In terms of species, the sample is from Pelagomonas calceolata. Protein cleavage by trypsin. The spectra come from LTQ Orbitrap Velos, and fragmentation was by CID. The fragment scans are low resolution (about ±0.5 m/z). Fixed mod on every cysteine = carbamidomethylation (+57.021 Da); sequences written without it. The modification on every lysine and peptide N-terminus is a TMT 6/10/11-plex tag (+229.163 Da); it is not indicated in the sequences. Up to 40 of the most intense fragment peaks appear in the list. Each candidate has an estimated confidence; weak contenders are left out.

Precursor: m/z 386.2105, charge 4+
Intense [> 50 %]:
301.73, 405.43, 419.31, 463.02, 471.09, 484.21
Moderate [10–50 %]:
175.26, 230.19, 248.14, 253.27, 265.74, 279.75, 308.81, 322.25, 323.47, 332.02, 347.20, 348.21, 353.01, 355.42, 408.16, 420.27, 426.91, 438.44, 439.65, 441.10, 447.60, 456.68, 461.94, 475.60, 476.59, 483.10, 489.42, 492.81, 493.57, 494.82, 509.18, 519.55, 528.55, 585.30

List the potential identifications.
TRDMFSRPFR (0.99)

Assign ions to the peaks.
y1 +R at 175.26, y2 +F at 322.25, y3 +P at 419.31, y5++ +SR at 332.02, y6++ +F at 405.43, y7++ +M at 471.09, y8++ +D at 528.55, b3++ +TRD at 301.73, b5++ +MF at 441.10, b6++ +S at 484.21, b3-NH3 at 585.30, y3 isotope at 420.27

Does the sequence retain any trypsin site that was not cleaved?
The missed-cleavage count is 1, with no cut after R2.